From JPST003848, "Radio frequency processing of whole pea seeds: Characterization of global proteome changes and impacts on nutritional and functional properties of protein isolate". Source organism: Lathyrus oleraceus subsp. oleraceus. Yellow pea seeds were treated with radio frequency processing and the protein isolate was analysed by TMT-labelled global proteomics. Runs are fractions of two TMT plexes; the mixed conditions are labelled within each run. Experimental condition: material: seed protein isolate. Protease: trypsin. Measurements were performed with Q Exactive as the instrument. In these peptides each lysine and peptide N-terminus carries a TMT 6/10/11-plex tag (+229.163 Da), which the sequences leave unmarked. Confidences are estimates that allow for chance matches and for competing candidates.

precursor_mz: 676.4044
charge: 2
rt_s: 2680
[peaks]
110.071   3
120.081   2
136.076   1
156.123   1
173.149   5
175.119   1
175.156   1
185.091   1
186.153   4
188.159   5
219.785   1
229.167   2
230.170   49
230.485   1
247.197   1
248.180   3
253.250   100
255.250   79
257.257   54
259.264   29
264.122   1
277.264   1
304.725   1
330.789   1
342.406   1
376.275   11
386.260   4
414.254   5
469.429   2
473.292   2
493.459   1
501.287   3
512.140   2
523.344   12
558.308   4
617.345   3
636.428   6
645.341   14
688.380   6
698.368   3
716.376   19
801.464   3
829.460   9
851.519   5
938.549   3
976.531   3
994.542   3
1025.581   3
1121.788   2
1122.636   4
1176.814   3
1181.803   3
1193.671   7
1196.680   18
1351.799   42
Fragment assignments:
120.081	Imm-F
230.170	tag ion
376.275	y1
386.260	a2
414.254	b2
473.292	a3
501.287	b3
523.344	y2
558.308	b4
617.345	a5
636.428	y3
645.341	b5
688.380	a6
698.368	b6-H2O
716.376	b6
801.464	a7
829.460	b7
851.519	y6
938.549	y7
976.531	b8
1025.581	y8
1351.799	prec
Sequence: PSSGSAIFK, confident, 99%
Formula: C56[13C]8H104N12[15N]2O17